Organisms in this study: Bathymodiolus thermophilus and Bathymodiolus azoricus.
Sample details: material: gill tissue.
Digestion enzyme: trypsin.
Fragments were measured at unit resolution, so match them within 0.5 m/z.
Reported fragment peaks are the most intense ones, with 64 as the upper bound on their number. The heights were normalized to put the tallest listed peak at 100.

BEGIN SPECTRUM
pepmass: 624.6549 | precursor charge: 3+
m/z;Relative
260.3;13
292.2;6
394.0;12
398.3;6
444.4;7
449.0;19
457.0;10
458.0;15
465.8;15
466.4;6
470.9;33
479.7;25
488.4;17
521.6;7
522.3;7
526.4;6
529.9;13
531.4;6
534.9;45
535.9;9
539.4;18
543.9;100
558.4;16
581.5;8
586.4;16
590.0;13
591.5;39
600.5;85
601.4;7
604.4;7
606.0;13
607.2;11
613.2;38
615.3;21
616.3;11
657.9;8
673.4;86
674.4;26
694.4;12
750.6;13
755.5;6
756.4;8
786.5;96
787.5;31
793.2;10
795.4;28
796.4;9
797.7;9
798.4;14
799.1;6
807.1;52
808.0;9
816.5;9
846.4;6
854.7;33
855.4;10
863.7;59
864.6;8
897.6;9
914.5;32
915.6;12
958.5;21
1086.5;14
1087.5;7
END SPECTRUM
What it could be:
1) AQDHELTYQLDNALIK 99%
Formula: C82H130N22O28 | Matched intensity: 72% | Bond coverage: 10 of 15 | Residues whose order the peaks leave open: A1-L6
Peak assignments:
543.9 → b9++
786.5 → y7
673.4 → y6
600.5 → b10++
863.7 → b15++
807.1 → b14++
534.9 → b9-H2O++
591.5 → b10-H2O++
470.9 → b8-H2O++
914.5 → y8
787.5 → y7 M+1
795.4 → b7
674.4 → y6 M+1
479.7 → b8++
958.5 → b8
449.0 → y8-H2O++
539.4 → y9++
558.4 → y5
458.0 → y8++
1086.5 → b9
260.3 → y2
750.6 → b13++
590.0 → y10++
915.6 → y8 M+1
694.4 → b6
897.6 → y8-NH3
796.4 → b7 M+1
657.9 → b11++
1087.5 → b9 M+1
444.4 → y4
398.3 → b7++